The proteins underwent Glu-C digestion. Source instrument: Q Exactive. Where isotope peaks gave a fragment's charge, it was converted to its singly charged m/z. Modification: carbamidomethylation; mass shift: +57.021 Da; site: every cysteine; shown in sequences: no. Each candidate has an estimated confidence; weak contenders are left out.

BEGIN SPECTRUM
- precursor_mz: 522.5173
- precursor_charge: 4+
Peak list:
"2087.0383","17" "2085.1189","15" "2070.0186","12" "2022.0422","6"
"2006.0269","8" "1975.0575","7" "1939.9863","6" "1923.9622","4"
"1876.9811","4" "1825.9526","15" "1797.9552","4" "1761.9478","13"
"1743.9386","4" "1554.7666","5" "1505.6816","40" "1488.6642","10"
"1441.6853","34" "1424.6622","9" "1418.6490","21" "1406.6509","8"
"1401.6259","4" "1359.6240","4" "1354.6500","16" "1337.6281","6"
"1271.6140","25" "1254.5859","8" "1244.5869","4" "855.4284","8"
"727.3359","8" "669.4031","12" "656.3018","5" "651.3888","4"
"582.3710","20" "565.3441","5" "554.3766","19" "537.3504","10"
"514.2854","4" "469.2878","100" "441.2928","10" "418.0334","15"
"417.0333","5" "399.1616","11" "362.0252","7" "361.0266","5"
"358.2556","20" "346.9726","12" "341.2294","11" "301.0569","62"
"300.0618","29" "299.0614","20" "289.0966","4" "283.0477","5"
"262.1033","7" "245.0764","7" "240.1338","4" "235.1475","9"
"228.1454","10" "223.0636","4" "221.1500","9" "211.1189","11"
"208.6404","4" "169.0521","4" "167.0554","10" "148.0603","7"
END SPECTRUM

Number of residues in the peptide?
Length: 17 residues.

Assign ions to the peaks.
148.0603: y(1) +E, 262.1033: y(2) +N, 399.1616: y(3) +H, 656.3018: y(5) +KE, 727.3359: y(6) +A, 855.4284: y(7) +K, 1271.6140: y(10) +CQK, 1418.6490: y(11) +M(+15.99), 1505.6816: y(12) +S, 228.1454: b(2) +AR, 341.2294: b(3) +L, 469.2878: b(4) +Q, 235.1475: b(4)(2+), 582.3710: b(5) +I, 669.4031: b(6) +S, 1825.9526: b(15), 1939.9863: b(16) +N, 245.0764: y(2)-NH3, 1254.5859: y(10)-NH3, 1354.6500: y(11)-CH4SO, 1401.6259: y(11)-NH3, 1441.6853: y(12)-CH4SO, 1488.6642: y(12)-NH3, 1554.7666: y(13)-CH4SO, 211.1189: b(2)-NH3, 565.3441: b(5)-NH3, 651.3888: b(6)-H2O, 1761.9478: b(15)-CH4SO, 441.2928: a(4), 554.3766: a(5), 1797.9552: a(15), 2087.0383: precursor, 289.0966: int. CQ

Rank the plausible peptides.
  ARLQISM(+15.99)CQKKAKEHNE (almost certain, 99%)

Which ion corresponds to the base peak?
The peak at m/z 469.2878 is assigned to b(4), which represents the first 4 residues (ARLQ), charge 1+.

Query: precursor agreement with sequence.
m/z calculated: 522.5176. Resulting error: -0.5 ppm.